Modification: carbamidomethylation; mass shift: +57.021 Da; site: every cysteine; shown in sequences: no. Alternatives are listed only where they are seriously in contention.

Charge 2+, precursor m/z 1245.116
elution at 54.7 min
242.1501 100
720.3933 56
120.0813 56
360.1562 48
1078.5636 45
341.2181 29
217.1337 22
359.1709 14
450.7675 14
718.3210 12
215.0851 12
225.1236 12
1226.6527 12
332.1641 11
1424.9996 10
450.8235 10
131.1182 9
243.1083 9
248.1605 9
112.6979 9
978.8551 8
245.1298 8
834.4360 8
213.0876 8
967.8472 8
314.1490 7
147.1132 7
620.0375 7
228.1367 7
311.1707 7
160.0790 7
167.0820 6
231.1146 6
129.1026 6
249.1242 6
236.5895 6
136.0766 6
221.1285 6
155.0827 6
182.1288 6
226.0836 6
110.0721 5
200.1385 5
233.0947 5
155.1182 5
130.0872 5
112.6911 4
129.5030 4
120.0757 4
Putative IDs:
- IQVMTFNQAETFPFNPFDLTK at M+1 [strong]
Calculated monoisotopic mass: 2487.2144 Da | Protein: Catalase (CAT, P04040) | Measured neutral mass: 2488.217 Da (M+1 peak)
Marked peaks: {"y1 +K": 147.1132, "y2 +T": 248.1605, "y6": 720.3933, "y7 +N": 834.4360, "y9 +PF": 1078.5636, "b2 +IQ": 242.1501, "b3 +V": 341.2181, "y1-H2O": 129.1026, "y1-NH3": 130.0872, "b2-NH3": 225.1236, "internal-QV-CO": 200.1385, "internal-MT-H2O": 215.0851, "internal-FP-CO": 217.1337, "internal-TF-CO": 221.1285, "internal-QV": 228.1367, "internal-VM": 231.1146, "internal-MT": 233.0947, "internal-NQ": 243.1083, "internal-FP": 245.1298, "internal-TF": 249.1242, "internal-NQA": 314.1490, "internal-VMT": 332.1641, "internal-PFN": 359.1709, "internal-PFD": 360.1562, "internal-PFNPFD": 718.3210, "Imm-F": 120.0813}

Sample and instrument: The sample material stems from Homo sapiens. Fragmentation type: HCD.